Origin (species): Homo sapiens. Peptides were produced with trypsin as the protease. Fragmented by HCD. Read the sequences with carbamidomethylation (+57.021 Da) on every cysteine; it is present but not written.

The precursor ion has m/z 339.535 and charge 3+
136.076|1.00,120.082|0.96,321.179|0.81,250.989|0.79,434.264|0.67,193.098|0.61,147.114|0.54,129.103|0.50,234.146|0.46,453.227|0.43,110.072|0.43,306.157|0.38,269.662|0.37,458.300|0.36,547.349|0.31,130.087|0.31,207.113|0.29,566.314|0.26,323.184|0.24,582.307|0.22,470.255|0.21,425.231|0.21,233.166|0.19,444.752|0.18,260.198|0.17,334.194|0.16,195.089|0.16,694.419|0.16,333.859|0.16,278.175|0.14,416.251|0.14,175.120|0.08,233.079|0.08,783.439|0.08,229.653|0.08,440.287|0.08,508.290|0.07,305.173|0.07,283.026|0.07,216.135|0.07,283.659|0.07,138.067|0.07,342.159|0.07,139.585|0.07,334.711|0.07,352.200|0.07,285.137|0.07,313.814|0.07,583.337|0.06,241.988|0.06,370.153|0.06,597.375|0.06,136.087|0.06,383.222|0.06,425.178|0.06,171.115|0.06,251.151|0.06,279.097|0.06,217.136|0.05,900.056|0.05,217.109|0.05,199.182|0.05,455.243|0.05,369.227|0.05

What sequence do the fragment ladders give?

With a charge of 3+, the precursor at m/z 339.535 amounts to 1015.583 Da as a neutral molecule.

From the C-terminus, the y series, with water plus one proton (19.018) as its origin:
y1 147.114: +128.096 = K
y2 234.146: +87.032 = S
y3 321.179: +87.033 = S
y4 434.264: +113.085 = L/I
y5 547.349: +113.085 = L/I
y6 694.419: +147.070 = F
Final y -> MH+: 322.17 = an unread stretch

b ions: N-terminus first, starting mass one proton (1.007):
b? 323.184: +322.177 = an unread stretch
b? 470.255: +147.071 = F
b? 583.337: +113.082 = L/I

From these steps alone: [322.177]FLLSSK. L stands for leucine or isoleucine, which have the same mass.

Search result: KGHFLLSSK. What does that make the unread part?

KGH accounts for the 322.177 gap (calc. 322.175).
The whole peptide comes to 1015.581 Da, against 1015.583 measured.

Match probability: 99%
Annotation: 110.072: Imm-H, 120.082: Imm-F, 129.103: y1-18, 130.087: y1-17, 147.114: y1, 195.089: internal GH, 216.135: y2-18, 234.146: y2, 283.659: b5-17^2+, 285.137: internal HF, 305.173: b3-18, 306.157: b3-17, 321.179: y3, 323.184: b3, 333.859: prec-17^3+, 334.194: prec-17^3+ iso1, 342.159: internal GHF, 383.222: b7-18^2+, 416.251: y4-18, 434.264: y4, 444.752: y8^2+, 453.227: b4-17, 455.243: internal GHFL, 470.255: b4, 547.349: y5, 566.314: b5-17, 583.337: b5, 694.419: y6